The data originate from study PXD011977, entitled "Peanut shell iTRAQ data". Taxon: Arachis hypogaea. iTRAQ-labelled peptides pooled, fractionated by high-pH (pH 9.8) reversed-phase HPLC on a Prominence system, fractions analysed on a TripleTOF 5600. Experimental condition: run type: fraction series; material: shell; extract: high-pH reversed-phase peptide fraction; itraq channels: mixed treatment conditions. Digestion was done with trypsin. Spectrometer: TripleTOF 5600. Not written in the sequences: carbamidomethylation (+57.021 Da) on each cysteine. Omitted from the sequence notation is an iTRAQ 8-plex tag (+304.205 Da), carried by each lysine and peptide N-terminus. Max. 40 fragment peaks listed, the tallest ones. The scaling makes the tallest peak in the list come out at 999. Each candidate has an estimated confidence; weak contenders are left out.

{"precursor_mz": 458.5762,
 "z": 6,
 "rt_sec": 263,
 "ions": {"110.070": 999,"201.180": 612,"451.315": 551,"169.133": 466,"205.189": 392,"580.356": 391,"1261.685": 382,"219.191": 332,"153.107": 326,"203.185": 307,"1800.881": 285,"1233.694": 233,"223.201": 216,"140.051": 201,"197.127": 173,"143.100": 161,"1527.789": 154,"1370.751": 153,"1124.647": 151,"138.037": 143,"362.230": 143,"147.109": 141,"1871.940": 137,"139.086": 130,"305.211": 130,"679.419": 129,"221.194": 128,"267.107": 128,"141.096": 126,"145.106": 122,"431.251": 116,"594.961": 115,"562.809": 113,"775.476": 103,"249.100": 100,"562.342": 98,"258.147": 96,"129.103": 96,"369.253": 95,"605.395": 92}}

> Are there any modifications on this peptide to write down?
No modifications to list.

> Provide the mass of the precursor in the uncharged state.
2745.414 Da, from (m/z − 1.00728) × 6.

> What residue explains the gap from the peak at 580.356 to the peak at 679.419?
The two peaks differ by 99.063; this matches valine (V), residue mass 99.068.

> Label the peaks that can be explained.
  110.070 immonium H
  305.211 tag ion
  369.253 b1++
  451.315 y1
  562.342 y2-H2O
  562.809 b4++
  580.356 y2
  679.419 y3
  1124.647 b4
  1233.694 a5
  1261.685 b5
  1527.789 b7
  1800.881 b10
  1871.940 b11

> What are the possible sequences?
1. KEEEHHEESGAVPVEK, 99%

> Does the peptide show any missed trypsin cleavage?
Cleavage did not occur after K1; the total is 1.

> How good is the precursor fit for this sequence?
m/z calculated: 458.5856. Resulting error: -20.6 ppm.

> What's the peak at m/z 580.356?
m/z 580.356, ion y2, the last 2 residues (EK), charge 1+.